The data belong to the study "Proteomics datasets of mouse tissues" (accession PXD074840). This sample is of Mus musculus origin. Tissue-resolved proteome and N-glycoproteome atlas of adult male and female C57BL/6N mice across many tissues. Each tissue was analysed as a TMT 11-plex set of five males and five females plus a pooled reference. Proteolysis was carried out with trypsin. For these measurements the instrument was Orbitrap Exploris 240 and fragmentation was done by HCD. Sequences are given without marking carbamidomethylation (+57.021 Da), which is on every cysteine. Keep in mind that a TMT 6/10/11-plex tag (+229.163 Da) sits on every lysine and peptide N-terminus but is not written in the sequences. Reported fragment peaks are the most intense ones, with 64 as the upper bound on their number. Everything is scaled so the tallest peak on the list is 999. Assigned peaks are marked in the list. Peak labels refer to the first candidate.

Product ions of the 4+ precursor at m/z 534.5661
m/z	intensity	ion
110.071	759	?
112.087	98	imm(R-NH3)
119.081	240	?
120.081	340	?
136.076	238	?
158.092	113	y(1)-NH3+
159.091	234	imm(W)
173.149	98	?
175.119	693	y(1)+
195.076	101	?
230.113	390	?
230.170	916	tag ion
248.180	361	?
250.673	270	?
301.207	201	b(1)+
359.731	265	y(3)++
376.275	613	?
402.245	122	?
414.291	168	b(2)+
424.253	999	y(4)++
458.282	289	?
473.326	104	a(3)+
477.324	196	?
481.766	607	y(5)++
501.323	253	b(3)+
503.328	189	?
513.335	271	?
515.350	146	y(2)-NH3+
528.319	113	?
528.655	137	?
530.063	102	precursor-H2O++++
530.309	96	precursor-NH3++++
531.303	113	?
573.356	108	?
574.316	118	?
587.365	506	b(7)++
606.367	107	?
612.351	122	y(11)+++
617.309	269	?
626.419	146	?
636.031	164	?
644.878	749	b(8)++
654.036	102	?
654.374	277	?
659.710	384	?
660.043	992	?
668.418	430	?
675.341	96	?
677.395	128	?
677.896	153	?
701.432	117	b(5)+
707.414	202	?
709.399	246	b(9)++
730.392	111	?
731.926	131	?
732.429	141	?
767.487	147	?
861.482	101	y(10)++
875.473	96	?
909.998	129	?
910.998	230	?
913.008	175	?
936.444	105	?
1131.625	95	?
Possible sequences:
#1 AISISKDDEWKR | 99%
Chemical formula: C87[13C]12H162N21[15N]3O27
Share of listed intensity explained: 41%
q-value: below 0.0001
From protein: Cytochrome P450 3A11 (Cyp3a11, Q64459)
Species: Mus musculus
Order not fixed by the main ion series: I4-S5, K6-D7, W10-K11